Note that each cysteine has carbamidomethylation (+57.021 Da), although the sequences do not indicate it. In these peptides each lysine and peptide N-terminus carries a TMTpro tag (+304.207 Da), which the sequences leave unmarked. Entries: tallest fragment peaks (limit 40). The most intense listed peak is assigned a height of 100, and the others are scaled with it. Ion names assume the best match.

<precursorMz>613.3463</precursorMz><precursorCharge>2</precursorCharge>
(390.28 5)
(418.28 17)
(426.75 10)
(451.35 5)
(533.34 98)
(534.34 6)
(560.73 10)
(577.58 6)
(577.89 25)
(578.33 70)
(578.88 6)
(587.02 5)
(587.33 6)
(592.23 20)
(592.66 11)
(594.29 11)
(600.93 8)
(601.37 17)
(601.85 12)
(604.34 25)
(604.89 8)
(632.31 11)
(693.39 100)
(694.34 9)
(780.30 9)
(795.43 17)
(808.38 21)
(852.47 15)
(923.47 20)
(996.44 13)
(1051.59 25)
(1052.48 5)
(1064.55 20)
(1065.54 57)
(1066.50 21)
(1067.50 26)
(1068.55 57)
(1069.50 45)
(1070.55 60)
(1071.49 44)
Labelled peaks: a1 = 390.28, b1 = 418.28, b2 = 533.34, b2 isotope = 534.34, y5 = 594.29, b3 = 632.31, y6 = 693.39, y6 isotope = 694.34, b4 = 795.43, y7 = 808.38, b5 = 852.47, b6 = 923.47, b7 = 1051.59, b7 isotope = 1052.48
Top candidate: LDVYGAQR (0.99)
Theoretical neutral mass: 1224.6787 Da
Explained intensity: 38%
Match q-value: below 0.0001

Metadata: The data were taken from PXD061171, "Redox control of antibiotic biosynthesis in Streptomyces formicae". Material from Streptomyces formicae was analysed. Recorded for this sample: material: whole-cell biomass; medium: SFM agar; time: 5 days growth. enzyme=trypsin. The spectra come from Orbitrap Eclipse, and fragmentation was by CID. Fragment tolerance: 0.5 m/z.